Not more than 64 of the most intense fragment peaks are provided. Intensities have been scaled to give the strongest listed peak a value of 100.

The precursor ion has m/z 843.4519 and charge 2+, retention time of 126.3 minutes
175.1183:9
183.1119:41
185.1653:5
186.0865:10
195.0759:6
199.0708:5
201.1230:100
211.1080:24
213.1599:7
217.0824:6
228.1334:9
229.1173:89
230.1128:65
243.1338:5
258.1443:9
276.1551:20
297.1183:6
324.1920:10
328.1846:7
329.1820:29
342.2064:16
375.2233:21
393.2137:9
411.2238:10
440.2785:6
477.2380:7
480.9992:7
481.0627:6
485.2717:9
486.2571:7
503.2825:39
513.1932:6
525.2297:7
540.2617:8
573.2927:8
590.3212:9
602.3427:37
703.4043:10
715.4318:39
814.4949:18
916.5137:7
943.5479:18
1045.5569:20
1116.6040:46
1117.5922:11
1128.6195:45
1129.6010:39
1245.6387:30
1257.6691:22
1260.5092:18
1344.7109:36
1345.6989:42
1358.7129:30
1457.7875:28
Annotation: y2 = 276.16 | y3 = 375.22 | y4 = 503.28 | y5 = 602.34 | y6 = 715.43 | y7 = 814.49 | y8 = 943.55 | y10 = 1128.62 | y11 = 1257.67 | y12 = 1344.71 | y13 = 1457.79 | b2 = 229.12 | b3 = 342.21 | y2-H2O = 258.14 | y4-H2O = 485.27 | y4-NH3 = 486.26 | b2-H2O = 211.11 | b3-H2O = 324.19 | b4-H2O = 411.22 | b5-H2O = 540.26 | a2 = 201.12 | int. VL-CO = 185.17 | int. GQ = 186.09 | int. SE-H2O = 199.07 | int. VL = 213.16 | int. SE = 217.08 | int. VQ = 228.13
Sequence: EVLSEGQEVIVQVEK
How sure: 0.99
PTMs: none; Chemical formula: C73H124N18O27; Calculated monoisotopic mass: 1684.8883 Da; Bond coverage: 11 of 14; Source protein: Ribonuclease E (rne, Q9HZM8); Residues: 90-104; Taxon: Pseudomonas aeruginosa; Measured neutral mass: 1684.889 Da; Stretches of unproven order: E1-V2, G6-Q7, E14-K15

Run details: The sample originates from Pseudomonas aeruginosa PAO1. Digest: trypsin. MS instrument: Q Exactive.